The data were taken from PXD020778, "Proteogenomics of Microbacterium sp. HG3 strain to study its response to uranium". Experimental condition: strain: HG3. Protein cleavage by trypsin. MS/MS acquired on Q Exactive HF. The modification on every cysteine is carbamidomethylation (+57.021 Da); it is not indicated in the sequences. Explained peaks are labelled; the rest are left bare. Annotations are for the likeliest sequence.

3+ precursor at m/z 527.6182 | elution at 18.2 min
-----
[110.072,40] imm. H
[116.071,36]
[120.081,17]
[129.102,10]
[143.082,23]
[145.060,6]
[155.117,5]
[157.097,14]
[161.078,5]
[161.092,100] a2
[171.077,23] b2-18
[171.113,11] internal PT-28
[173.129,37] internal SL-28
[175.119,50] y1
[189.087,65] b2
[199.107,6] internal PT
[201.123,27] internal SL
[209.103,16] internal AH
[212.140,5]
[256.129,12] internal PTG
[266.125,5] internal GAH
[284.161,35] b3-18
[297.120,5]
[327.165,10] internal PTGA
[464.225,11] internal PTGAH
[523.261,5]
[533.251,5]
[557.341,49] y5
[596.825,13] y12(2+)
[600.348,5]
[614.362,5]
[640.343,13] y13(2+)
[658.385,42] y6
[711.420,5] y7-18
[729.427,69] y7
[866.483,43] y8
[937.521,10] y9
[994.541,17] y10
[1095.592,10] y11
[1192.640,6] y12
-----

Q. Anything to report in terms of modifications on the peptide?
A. No modification to report.

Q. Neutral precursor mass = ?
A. 1579.833 Da, where the mass equals 3 times (m/z − 1.00728).

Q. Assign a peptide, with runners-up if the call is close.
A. TSLSPTGAHATPTAIR 99%

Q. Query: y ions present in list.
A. y1, y5, y6, y7, y8, y9, y10, y11, y12 and y13.